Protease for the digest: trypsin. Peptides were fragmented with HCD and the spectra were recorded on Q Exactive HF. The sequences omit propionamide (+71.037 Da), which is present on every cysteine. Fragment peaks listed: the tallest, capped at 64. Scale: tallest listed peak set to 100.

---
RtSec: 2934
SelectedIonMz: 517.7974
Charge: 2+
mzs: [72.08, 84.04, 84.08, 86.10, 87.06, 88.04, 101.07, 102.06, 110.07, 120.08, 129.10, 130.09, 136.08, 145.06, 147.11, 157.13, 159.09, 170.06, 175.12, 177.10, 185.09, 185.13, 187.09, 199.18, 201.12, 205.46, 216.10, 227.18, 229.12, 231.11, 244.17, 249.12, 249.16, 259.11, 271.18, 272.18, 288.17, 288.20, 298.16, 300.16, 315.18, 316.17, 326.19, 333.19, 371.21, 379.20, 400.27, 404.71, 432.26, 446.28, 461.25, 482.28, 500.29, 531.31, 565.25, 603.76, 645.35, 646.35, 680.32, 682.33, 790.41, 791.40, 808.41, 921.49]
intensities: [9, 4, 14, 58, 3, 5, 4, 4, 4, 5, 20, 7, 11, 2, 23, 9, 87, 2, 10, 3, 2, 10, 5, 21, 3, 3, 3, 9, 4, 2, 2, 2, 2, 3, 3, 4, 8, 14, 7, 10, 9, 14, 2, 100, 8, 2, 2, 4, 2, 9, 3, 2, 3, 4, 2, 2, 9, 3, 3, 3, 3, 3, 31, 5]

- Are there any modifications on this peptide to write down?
  No modification to report.

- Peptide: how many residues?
  Length: 8 residues.

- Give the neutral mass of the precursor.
  The calculation (m/z − 1.00728) × 2 returns 1033.580 Da.

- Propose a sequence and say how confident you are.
  1) ILYNMRPK 0.99

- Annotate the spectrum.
  immonium K-NH3	84.08
immonium L/I	86.10
immonium N	87.06
y1-H2O	129.10
y1-NH3	130.09
immonium Y	136.08
y1	147.11
a2	199.18
b2	227.18
y2	244.17
y3	400.27
y6++	404.71
y7++	461.25
y4	531.31
internal-YNMR	565.25
y5	645.35
y6	808.41
y7	921.49

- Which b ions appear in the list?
  b2.

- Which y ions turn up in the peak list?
  y1, y2, y3, y4, y5, y6 and y7.

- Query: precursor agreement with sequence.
  We calculate m/z 517.7944, so the error is +5.8 ppm.

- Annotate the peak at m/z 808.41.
  m/z 808.41 is y6: the last 6 residues (YNMRPK), charge 1+.